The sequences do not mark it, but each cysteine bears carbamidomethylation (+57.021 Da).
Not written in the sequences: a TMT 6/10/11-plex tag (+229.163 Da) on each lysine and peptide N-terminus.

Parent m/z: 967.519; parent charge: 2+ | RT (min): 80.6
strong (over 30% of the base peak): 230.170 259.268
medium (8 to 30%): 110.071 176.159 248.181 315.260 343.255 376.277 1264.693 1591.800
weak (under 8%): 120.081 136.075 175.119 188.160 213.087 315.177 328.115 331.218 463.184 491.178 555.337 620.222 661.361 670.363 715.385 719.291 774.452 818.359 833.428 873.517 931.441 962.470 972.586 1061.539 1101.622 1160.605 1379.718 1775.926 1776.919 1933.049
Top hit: LPDDYEVVIVTAAGSR
Assignment confidence: 90%
Modifications: only the fixed ones; Molecular formula: C83[13C]4H141N20[15N]O28; Intensity explained: 53%; Bond coverage: 9 of 15; Protein: Uncharacterized protein YabN (yabN, P37556); Residues: 179-194; Residues the ladder does not order: P2-D3, V10-S15
Fragment assignments:
136.08	Imm-Y
175.12	y1
230.17	tag ion
315.26	a1
328.12	int(PDD)
343.26	b1
491.18	int(PDDY)
555.34	b3
620.22	int(PDDYE)
661.36	y7
670.36	b4
719.29	int(PDDYEV)
774.45	y8
833.43	b5
873.52	y9
962.47	b6
972.59	y10
1061.54	b7
1101.62	y11
1160.61	b8
1264.69	y12
1379.72	y13
1591.80	y15

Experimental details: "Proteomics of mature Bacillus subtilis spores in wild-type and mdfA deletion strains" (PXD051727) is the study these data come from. Sample from Bacillus subtilis PY79. Recorded for this sample: strain: PY79; material: mature spores; extract: high pH reversed-phase peptide fraction; fraction: 4. For digestion, trypsin was used. Acquired on Orbitrap Fusion.